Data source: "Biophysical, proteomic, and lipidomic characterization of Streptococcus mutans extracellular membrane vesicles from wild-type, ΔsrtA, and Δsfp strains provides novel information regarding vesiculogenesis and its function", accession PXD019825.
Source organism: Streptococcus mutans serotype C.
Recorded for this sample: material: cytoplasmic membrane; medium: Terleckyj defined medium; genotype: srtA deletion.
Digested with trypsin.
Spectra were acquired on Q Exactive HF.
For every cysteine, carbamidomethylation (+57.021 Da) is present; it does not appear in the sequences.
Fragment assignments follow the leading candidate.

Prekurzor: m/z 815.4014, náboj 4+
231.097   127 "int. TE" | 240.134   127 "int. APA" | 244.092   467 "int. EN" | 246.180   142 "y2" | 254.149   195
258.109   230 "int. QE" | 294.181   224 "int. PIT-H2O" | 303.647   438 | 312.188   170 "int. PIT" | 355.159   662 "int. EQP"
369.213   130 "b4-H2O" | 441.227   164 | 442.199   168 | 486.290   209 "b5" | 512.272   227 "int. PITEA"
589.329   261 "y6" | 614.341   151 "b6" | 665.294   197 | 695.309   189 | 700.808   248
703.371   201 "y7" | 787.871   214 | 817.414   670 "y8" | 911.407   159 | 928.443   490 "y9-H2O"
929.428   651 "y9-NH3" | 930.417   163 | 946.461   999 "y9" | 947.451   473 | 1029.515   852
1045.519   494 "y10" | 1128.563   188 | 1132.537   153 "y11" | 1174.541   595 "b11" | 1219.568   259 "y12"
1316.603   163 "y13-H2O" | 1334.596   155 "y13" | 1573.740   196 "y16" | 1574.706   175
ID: LTATVQESSEQPITEAPAADSSVENNSANAVK
Confidence: probable, 90%
Modified residues: none
Molecular formula: C134H220N38O56
Calculated monoisotopic mass: 3257.5535 Da
Neutral mass: 3257.576 Da